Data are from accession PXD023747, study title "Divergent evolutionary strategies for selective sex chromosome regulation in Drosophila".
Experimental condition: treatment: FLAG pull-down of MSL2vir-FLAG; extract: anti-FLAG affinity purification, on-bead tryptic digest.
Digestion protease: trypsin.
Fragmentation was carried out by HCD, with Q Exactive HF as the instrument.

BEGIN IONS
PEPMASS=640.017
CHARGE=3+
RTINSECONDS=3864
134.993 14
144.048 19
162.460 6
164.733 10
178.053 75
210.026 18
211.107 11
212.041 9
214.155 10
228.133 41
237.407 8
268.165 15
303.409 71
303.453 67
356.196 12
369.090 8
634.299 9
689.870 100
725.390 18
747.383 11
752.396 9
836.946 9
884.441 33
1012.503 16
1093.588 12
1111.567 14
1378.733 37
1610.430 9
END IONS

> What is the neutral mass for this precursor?
The expression (m/z − 1.00728) × 3 evaluates to 1917.029 Da.

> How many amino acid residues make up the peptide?
Length: 17 residues.

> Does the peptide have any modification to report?
Negative.

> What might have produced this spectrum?
VQQIAPGIVQHIEQVCR [almost certain]

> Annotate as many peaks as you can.
211.107 -> b2-NH3 | 228.133 -> b2 | 268.165 -> internal-PGI | 356.196 -> b3 | 634.299 -> y5 | 689.870 -> y12^2 | 725.390 -> y13^2 | 747.383 -> y6 | 836.946 -> y15-H2O^2 | 884.441 -> y7 | 1012.503 -> y8 | 1111.567 -> y9 | 1378.733 -> y12

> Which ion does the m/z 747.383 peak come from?
m/z 747.383 is due to y6, that is, the last 6 residues (IEQVCR), charge 1+.

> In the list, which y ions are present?
y5, y6, y7, y8, y9, y12 and y13.

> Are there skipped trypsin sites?
No site was missed.